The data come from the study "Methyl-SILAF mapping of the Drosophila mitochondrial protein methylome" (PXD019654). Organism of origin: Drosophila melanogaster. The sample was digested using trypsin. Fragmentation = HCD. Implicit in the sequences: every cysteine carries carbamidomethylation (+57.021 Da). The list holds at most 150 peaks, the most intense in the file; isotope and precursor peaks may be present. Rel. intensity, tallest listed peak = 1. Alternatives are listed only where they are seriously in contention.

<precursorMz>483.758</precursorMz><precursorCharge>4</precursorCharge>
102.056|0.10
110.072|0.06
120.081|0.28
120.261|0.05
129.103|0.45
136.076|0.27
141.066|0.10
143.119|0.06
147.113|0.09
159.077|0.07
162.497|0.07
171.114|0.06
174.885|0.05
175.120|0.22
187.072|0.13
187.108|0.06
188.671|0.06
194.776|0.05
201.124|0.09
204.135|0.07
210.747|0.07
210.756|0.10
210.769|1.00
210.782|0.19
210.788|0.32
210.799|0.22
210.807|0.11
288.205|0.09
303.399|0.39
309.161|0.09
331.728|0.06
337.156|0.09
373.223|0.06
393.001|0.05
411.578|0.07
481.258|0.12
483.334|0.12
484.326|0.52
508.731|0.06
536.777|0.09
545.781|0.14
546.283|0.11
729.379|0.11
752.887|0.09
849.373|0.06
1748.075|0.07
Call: ADIKVDSLESEVRDSIR
Confidence: high, 99%
Lower-ranked matches: none
PTMs: none; Monoisotopic mass: 1930.9960 Da; Cleavages seen: 8 of 16; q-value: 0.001; Order taken from the database: A1-D2, I3-K4, V5-S7, S10-E11, V12-S15
Peak annotations:
- 102.056: imm E
- 159.077: a2
- 175.120: y1
- 187.072: b2
- 288.205: y2
- 373.223: y6^2
- 481.258: y8^2
- 536.777: y9-H2O^2
- 545.781: y9^2
- 546.283: y9^2 isotope
- 729.379: b7
- 752.887: y13^2